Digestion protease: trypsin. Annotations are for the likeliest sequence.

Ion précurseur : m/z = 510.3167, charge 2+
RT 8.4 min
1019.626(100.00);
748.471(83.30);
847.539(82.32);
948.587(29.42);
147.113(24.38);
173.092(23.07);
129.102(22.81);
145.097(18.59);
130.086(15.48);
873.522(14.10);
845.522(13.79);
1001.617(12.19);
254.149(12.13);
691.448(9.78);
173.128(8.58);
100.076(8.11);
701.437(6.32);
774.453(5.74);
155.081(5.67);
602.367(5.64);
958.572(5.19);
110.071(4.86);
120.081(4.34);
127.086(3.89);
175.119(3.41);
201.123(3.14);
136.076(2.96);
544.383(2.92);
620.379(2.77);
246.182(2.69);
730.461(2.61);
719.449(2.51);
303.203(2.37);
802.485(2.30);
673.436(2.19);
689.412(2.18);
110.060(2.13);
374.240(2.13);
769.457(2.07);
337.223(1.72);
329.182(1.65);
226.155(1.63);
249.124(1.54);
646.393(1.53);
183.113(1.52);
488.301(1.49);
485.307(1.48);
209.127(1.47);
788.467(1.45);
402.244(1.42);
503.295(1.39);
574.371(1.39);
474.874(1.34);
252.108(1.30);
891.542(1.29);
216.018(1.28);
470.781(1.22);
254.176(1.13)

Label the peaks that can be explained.
120.08 imm. F, 129.10 y1-H2O, 130.09 y1-NH3, 145.10 a2, 147.11 y1, 155.08 b2-H2O, 173.09 b2, 173.13 TV-CO internal, 183.11 TV-H2O internal, 201.12 TV internal, 246.18 y2, 254.15 b3-H2O, 303.20 y3, 329.18 b4, 374.24 y4, 544.38 y5, 646.39 b6, 691.45 y6, 748.47 y7, 774.45 b8, 845.52 a9, 847.54 y8, 873.52 b9, 948.59 y9, 1019.63 parent

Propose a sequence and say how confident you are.
ATVGFK[+42.0470]AGVK
Certainty: highly likely, 90%
Alternatives: none found

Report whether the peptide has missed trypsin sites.
No missed cleavages.

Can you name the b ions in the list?
b2, b4, b6, b8 and b9.

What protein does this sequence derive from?
Ribulose bisphosphate carboxylase large chain (rbcL, P04991, Medicago sativa), residues 9 to 18; it is shared, with other genes numbering 8.